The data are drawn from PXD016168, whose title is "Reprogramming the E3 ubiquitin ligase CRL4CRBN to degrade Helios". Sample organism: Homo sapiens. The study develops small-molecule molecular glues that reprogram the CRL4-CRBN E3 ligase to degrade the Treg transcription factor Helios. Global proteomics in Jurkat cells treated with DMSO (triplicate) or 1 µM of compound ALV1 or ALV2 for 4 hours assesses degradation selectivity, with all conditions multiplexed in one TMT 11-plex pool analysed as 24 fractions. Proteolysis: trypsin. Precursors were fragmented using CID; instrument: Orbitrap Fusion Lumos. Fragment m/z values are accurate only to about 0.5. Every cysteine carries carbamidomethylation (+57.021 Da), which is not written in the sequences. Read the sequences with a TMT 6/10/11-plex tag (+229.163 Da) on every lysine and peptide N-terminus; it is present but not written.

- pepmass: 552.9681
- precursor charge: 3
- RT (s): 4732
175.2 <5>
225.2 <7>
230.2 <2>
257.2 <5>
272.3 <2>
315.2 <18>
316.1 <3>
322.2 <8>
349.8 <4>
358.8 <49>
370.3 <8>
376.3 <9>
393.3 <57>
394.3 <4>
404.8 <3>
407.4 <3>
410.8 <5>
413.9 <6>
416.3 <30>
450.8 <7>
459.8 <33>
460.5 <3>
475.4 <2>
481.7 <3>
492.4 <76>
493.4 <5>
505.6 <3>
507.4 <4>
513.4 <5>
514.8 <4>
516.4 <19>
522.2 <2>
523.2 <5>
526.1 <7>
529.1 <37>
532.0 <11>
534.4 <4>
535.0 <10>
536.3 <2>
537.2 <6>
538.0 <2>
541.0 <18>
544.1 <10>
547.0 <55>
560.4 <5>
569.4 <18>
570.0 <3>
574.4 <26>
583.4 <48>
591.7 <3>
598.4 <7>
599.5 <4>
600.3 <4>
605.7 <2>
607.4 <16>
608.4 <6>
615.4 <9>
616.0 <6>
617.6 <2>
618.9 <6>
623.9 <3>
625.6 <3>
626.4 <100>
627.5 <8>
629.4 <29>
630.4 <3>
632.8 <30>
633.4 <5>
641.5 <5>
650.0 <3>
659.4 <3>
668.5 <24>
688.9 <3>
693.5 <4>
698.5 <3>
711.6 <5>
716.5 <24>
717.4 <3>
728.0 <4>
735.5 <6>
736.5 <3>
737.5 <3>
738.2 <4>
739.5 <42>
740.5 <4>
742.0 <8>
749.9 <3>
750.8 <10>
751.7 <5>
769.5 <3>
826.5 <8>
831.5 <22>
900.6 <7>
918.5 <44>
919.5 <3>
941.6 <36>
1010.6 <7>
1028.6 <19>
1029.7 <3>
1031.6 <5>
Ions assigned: 175.2 y1 +R; 322.2 y2 +F; 393.3 y3 +A; 492.4 y4 +V; 629.4 y5 +H; 315.2 y5^2; 716.5 y6 +S; 358.8 y6^2; 831.5 y7 +D; 918.5 y8 +S; 459.8 y8^2; 1031.6 y9 +L; 516.4 y9^2; 650.0 y12^2 +GPL; 513.4 b3 +EGP; 626.4 b4 +L; 739.5 b5 +L; 370.3 b5^2; 826.5 b6 +S; 941.6 b7 +D; 1028.6 b8 +S; 583.4 b9^2 +H; 632.8 b10^2 +V; 668.5 b11^2 +A; 742.0 b12^2 +F; 475.4 y4-NH3; 1010.6 b8-H2O; 574.4 b9-H2O^2; 376.3 y3-NH3 or y10-H2O^3; 416.3 b2 or y7^2; 547.0 precursor-H2O^3; 394.3 y3+i; 493.4 y4+i; 627.5 b4+i; 630.4 y5+i; 717.4 y6+i; 740.5 b5+i; 919.5 y8+i; 1029.7 b8+i
First choice: EGPLLSDSHVAFR, 99%
PTMs: only the fixed ones
Formula: C71[13C]4H118N19[15N]O22
Calculated monoisotopic mass: 1655.8834 Da
Mass error: -0.6 ppm
Share of listed intensity explained: 71%
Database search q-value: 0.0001
From protein: Nuclear receptor subfamily 2 group C member 1 (NR2C1, P13056)
Protein positions: 365-377
Protein's organism: Homo sapiens
Stretches of unproven order: G2-P3